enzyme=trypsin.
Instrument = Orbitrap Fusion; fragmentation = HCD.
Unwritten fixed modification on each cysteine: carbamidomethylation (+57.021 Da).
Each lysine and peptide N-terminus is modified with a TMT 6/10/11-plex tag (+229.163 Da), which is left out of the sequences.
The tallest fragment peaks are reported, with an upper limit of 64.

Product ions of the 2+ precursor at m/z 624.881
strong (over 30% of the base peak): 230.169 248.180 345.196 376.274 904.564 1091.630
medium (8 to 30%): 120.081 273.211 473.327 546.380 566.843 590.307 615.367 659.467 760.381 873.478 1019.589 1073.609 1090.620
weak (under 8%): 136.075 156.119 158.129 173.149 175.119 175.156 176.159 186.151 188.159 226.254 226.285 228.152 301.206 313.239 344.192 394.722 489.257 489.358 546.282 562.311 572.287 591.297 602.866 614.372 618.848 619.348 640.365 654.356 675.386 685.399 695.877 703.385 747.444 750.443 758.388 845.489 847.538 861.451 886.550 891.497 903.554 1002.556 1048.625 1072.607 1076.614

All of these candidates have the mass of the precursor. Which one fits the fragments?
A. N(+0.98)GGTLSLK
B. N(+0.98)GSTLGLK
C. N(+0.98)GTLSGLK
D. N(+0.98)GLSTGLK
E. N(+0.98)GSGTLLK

Answer: B

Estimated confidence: firm, 99%
Interpreted peaks: y1 +K = 376.274; y2 +L = 489.358; y3 +G = 546.380; y4 +L = 659.467; y6 +ST = 847.538; y7 +G = 904.564; b1 +N(+0.98) = 345.196; b3 +GS = 489.257; b4 +T = 590.307; b5 +L = 703.385; b7 +GL = 873.478; y7-H2O = 886.550; b4-H2O = 572.287; a5 = 675.386; a7 = 845.489; cleaved tag = 230.169